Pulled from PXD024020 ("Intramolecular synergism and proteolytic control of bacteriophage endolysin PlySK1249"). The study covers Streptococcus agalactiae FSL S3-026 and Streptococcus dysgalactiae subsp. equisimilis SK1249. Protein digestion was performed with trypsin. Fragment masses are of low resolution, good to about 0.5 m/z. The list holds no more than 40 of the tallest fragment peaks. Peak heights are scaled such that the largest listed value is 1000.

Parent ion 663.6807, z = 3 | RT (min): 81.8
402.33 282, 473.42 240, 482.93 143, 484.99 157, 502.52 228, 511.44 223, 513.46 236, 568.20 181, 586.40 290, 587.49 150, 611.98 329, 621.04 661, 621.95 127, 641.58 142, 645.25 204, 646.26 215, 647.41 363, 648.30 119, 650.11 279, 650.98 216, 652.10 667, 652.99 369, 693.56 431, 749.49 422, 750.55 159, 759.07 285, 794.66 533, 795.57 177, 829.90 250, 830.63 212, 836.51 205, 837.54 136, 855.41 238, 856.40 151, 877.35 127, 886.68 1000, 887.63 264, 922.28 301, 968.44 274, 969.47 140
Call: NPYGEFFIGQSYLAALAK
Assignment confidence: 99%
Alternatives: none close
Bonds covered: 12 of 17
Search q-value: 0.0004
Observed mass: 1988.020 Da
Stretches of unproven order: N1-F6
Assigned peaks: 402.33 -> y4+; 473.42 -> y5+; 482.93 -> y9++; 511.44 -> y10++; 513.46 -> b9++; 568.20 -> y11++ or b10-H2O++; 586.40 -> y6+; 587.49 -> y6+ 13C; 611.98 -> b11-H2O++; 621.04 -> b11++; 641.58 -> y12++; 693.56 -> b12-H2O++; 749.49 -> y7+; 750.55 -> y7+ 13C; 759.07 -> b13++; 794.66 -> b14++; 829.90 -> b15++; 836.51 -> y8+; 837.54 -> y8+ 13C; 855.41 -> b7+; 856.40 -> b7+ 13C; 886.68 -> b16++; 922.28 -> b17++; 968.44 -> b8+; 969.47 -> b8+ 13C